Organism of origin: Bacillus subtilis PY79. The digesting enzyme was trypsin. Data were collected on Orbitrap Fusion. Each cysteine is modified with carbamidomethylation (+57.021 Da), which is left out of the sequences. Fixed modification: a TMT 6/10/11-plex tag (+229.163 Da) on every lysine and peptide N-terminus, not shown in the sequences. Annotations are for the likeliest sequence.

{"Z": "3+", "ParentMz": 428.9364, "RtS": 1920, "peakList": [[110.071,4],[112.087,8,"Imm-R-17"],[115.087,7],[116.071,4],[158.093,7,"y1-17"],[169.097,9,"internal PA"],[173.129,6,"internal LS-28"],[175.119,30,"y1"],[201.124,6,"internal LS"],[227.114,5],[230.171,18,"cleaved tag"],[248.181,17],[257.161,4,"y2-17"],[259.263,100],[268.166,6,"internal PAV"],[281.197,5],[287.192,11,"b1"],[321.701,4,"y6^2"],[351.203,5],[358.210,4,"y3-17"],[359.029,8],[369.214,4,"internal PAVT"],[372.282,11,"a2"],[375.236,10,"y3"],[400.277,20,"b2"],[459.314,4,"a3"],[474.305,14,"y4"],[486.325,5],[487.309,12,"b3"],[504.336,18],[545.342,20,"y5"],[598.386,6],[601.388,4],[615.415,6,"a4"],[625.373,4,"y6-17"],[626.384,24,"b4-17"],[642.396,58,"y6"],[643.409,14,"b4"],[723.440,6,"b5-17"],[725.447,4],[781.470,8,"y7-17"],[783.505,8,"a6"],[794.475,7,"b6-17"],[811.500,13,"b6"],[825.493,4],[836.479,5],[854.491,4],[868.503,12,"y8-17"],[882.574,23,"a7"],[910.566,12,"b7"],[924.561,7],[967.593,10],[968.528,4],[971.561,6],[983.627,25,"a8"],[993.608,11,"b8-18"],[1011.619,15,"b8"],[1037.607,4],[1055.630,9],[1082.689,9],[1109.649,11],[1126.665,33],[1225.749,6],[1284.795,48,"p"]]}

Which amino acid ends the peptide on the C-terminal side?
Arginine (R).

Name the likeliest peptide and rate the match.
GLSRPAVTVR - 0.99